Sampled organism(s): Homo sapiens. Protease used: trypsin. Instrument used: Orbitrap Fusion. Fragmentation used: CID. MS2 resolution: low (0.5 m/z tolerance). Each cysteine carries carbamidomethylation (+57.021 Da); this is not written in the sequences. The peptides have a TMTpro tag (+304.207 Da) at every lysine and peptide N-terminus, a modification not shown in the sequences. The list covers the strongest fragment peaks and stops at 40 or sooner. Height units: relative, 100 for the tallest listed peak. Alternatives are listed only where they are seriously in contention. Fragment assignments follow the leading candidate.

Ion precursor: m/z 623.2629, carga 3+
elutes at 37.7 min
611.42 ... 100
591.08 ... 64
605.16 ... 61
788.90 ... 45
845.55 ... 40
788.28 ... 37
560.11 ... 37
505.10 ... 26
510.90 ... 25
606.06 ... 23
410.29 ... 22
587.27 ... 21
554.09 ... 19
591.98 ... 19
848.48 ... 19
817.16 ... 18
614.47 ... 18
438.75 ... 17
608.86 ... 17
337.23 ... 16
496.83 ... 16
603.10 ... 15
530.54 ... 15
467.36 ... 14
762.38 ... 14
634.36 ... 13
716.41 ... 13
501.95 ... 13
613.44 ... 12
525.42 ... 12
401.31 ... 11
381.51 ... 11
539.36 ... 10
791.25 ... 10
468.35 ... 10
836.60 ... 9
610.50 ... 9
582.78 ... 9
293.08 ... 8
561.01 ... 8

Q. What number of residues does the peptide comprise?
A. The peptide is 18 residues long.

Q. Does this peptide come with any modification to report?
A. No reportable modification.

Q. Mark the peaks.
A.
293.08	y3
791.25	y8
496.83	y11^2+
525.42	y12^2+
554.09	y13^2+
634.36	b4
762.38	b5
510.90	b9^2+
539.36	b10^2+
716.41	b13^2+
788.28	b15^2+
817.16	b16^2+
845.55	b17^2+
501.95	b9-H2O^2+
610.50	b11-H2O^2+
848.48	y9 or a7

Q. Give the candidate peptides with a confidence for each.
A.
1. GSGQQGGGSGCGHGSGGC	0.99

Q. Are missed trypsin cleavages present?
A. There are none.